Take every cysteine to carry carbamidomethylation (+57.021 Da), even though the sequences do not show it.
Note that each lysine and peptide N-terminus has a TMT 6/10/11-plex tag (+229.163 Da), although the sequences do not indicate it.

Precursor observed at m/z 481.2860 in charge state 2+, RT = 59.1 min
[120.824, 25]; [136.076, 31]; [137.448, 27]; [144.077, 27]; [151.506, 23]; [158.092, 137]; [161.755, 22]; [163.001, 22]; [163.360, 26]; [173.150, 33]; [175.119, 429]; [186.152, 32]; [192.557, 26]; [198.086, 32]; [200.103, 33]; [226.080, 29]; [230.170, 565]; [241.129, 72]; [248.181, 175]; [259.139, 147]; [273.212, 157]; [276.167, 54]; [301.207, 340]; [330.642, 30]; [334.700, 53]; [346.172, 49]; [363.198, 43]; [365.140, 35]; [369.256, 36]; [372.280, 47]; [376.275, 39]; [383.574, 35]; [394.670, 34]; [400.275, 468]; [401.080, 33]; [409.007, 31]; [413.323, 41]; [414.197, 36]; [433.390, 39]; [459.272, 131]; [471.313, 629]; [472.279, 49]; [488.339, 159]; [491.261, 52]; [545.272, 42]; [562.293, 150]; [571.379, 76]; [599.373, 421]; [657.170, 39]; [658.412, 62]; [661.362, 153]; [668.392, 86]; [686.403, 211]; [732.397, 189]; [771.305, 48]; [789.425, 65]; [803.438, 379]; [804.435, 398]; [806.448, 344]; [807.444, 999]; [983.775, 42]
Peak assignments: [(158.092, "y1-NH3"), (175.119, "y1"), (200.103, "internal AQ"), (230.170, "tag ion"), (259.139, "y2-NH3"), (273.212, "a1"), (276.167, "y2"), (301.207, "b1"), (346.172, "y3-NH3"), (363.198, "y3"), (372.280, "a2"), (400.275, "b2"), (471.313, "b3"), (472.279, "p-H2O(2+)"), (491.261, "y4"), (545.272, "y5-NH3"), (562.293, "y5"), (571.379, "a4"), (599.373, "b4"), (658.412, "a5"), (661.362, "y6"), (668.392, "b5-H2O"), (686.403, "b5")]
Best hit: AVAQSTR (confidence 0.99)
Formula: C37[13C]4H73N12[15N]O13
Calculated monoisotopic mass: 960.5555 Da
Mass error: +2.0 ppm
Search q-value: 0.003
Source protein: Triosephosphate isomerase (TPI1, P60174)
Position in protein: 200-206
Taxon: Homo sapiens
Neutral mass: 960.557 Da
Specificity: one end was not made by the enzyme
Order not shown by the fragments: none

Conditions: Species: Homo sapiens. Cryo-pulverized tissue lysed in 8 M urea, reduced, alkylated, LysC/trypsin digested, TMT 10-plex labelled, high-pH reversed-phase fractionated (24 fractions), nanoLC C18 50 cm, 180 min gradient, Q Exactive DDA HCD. Sample conditions: material: lung tissue; clinical group: never-smoker lung adenocarcinoma without EGFR or ALK alteration; extract: tryptic peptides, high-pH reversed-phase fraction, global proteome; fraction: 10. The proteins had been digested by trypsin. Acquired on Q Exactive with HCD.